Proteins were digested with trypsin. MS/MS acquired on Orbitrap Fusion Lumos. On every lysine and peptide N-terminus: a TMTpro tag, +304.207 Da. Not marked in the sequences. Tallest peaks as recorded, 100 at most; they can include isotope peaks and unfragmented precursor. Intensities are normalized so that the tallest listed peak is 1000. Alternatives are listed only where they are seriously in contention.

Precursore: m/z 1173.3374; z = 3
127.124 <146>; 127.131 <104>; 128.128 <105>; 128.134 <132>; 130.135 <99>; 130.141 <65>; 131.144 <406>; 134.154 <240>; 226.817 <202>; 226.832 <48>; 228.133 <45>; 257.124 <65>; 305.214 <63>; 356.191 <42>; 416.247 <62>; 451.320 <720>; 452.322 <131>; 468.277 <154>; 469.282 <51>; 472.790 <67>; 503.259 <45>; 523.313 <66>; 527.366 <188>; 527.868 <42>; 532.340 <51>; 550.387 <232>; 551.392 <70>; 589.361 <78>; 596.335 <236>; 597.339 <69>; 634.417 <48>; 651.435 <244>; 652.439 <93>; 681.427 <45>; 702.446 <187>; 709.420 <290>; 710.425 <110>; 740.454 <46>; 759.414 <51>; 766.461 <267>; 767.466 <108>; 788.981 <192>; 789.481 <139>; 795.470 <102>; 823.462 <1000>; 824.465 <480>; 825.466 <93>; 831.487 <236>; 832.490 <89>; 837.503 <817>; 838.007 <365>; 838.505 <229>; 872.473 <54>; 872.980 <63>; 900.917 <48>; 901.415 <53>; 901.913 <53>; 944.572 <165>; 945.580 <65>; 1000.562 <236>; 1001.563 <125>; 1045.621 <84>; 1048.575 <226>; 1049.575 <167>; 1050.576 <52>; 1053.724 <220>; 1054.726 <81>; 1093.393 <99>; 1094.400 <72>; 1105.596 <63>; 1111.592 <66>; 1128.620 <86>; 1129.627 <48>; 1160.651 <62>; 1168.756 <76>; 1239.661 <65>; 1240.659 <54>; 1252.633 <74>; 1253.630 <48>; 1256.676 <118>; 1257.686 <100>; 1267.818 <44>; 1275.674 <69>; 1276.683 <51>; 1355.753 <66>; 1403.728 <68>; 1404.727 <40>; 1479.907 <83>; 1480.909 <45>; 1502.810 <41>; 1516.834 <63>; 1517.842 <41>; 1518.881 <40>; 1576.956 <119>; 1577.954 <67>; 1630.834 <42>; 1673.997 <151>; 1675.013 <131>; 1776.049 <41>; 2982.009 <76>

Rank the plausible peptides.
NLGIELTDDQLNITPPPDVN[Deamidated]GLKK - confident

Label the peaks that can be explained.
127.124 → tag reporter
127.131 → tag reporter
128.128 → tag reporter
128.134 → tag reporter
130.135 → tag reporter
130.141 → tag reporter
131.144 → tag reporter
134.154 → tag reporter
228.133 → int. LN
305.214 → whole tag
356.191 → int. QLN
451.320 → y1
452.322 → y1 iso1
527.366 → y4++
527.868 → y4++ iso1
532.340 → b2
589.361 → b3
634.417 → y6++
702.446 → b4
740.454 → y8++
788.981 → y9++
789.481 → y9++ iso1
831.487 → b5
832.490 → b5 iso1
837.503 → y10++
838.007 → y10++ iso1
838.505 → y10++ iso2
944.572 → b6
945.580 → b6 iso1
1045.621 → b7
1053.724 → y4
1054.726 → y4 iso1
1160.651 → b8
1168.756 → y5
1267.818 → y6
1275.674 → b9
1276.683 → b9 iso1
1403.728 → b10
1404.727 → b10 iso1
1479.907 → y8
1480.909 → y8 iso1
1516.834 → b11
1517.842 → b11 iso1
1576.956 → y9
1577.954 → y9 iso1
1630.834 → b12
1673.997 → y10
1675.013 → y10 iso1

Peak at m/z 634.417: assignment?
m/z 634.417 is due to y6++, that is, the last 6 residues (VNGLKK), charge 2+.